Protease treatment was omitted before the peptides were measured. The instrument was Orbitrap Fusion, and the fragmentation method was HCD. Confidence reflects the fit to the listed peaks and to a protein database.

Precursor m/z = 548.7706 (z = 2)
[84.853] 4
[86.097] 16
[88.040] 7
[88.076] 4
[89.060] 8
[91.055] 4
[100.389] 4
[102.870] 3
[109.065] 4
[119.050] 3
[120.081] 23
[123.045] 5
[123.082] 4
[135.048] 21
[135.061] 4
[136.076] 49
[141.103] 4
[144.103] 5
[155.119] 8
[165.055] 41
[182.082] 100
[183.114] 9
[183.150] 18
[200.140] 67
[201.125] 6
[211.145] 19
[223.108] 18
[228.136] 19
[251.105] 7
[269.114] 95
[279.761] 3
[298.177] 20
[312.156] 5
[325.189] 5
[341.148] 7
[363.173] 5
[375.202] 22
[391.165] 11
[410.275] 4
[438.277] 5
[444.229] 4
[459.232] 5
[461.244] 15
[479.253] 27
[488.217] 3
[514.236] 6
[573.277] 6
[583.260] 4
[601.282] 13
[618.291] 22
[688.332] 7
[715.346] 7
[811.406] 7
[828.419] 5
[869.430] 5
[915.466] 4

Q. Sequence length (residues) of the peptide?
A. It has 10 residues.

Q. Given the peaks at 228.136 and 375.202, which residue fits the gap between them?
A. Observed 147.066, residue mass 147.068, matched to phenylalanine (F).

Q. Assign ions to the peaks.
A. y1 182.08, y2 269.11, y4 479.25, b2 228.14, b3 375.20, b6 618.29, b7 715.35, b8 828.42, b9 915.47, y2-H2O 251.11, y4-H2O 461.24, b8-NH3 811.41, a2 200.14, int LS-H2O 183.11, int PL-CO 183.15, int LS 201.13, int PL 211.15, int PLS 298.18, int GGEP 341.15, int FGGE 391.17, Imm-L/I 86.10, Imm-F 120.08, Imm-Y 136.08

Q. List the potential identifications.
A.
1. NLFGGEPLSY	99%

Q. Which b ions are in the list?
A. b2, b3, b6, b7, b8 and b9.

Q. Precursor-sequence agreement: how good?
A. The mass error is +2.7 ppm, as the calculated m/z is 548.7691.

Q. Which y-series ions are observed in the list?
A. y1, y2 and y4.